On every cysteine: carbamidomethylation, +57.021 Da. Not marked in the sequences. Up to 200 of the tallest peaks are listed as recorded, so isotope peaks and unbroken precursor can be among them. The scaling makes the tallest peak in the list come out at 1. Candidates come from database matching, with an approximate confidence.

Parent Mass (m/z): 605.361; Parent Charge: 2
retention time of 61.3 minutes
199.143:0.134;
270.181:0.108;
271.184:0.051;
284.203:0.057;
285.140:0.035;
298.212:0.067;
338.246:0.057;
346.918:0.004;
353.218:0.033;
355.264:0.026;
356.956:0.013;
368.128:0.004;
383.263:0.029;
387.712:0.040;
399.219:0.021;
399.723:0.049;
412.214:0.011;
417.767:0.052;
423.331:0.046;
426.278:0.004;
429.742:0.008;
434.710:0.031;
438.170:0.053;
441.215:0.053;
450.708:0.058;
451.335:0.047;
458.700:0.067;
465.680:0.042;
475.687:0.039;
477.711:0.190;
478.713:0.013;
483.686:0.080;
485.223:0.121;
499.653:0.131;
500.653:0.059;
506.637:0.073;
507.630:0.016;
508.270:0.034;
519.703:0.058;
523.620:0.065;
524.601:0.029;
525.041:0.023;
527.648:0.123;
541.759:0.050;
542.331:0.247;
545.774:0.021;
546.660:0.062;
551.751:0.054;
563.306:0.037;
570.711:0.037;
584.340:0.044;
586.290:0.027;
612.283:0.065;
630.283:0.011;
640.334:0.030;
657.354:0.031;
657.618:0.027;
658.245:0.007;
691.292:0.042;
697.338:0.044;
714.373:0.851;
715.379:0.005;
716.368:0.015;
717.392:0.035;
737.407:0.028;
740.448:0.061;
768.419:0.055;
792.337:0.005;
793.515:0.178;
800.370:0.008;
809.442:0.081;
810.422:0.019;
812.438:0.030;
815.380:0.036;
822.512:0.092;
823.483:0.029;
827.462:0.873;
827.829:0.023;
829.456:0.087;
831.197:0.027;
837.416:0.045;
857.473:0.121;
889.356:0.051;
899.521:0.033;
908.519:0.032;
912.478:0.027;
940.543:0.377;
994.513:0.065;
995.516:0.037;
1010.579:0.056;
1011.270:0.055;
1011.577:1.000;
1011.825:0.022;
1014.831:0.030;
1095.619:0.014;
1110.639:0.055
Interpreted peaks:
y5+: 542.33
y6+: 657.35
y7+: 714.37
y8+: 827.46
y9+: 940.54
y10+: 1011.58
y11+: 1110.64
b2+: 199.14
b3+: 270.18
b4+: 383.26
y4-NH3+: 412.21
y6-NH3+: 640.33
y8-H2O+: 809.44
y8-NH3+: 810.42
AIL internal: 298.21
ILGD internal: 399.22
y7+ iso1: 715.38
Likeliest peptide: VVAILGDLQGPK [99%]
Mods: none
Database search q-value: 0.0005
Observed mass: 1208.707 Da
Order taken from the database: L8-K12

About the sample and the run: The proteins underwent trypsin digestion. The measurements were made on timsTOF Pro.